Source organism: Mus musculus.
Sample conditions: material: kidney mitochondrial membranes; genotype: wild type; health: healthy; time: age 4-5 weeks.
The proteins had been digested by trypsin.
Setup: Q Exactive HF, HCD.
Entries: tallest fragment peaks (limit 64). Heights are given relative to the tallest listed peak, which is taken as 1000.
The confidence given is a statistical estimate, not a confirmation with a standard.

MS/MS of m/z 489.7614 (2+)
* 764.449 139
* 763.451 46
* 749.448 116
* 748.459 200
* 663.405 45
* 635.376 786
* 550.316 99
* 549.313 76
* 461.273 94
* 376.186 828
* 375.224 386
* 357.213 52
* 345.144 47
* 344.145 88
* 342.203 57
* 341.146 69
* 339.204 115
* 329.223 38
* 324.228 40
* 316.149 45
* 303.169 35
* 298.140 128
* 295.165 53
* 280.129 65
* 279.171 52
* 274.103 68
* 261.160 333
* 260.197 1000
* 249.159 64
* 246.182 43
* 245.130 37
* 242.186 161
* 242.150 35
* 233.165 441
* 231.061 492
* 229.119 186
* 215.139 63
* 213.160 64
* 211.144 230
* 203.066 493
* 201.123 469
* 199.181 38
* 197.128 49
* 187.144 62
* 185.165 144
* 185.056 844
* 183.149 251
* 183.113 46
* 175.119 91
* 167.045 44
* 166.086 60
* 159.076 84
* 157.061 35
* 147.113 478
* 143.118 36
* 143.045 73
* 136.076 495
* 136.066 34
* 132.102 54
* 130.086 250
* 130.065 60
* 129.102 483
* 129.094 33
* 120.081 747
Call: DDIFLDLK
Est. probability: 0.99
Alternative assignments: none
Mods: none; Calculated monoisotopic mass: 977.5070 Da; Mass error: +1.3 ppm; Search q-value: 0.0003; Protein's organism: Mus musculus; Measured neutral mass: 977.508 Da; Order not fixed by the main ion series: F4-L5
Marked peaks: immonium F (120.081) | y1-H2O+ (129.102) | y1-NH3+ (130.086) | y1+ (147.113) | internal DI-CO (201.123) | a2+ (203.066) | internal DI (229.119) | b2+ (231.061) | internal IF-CO (233.165) | y2-H2O+ (242.186) | y2+ (260.197) | internal IF (261.160) | a3+ (316.149) | internal LDL (342.203) | b3+ (344.145) | y3-H2O+ (357.213) | y3+ (375.224) | internal DIF (376.186) | y5+ (635.376) | y6+ (748.459)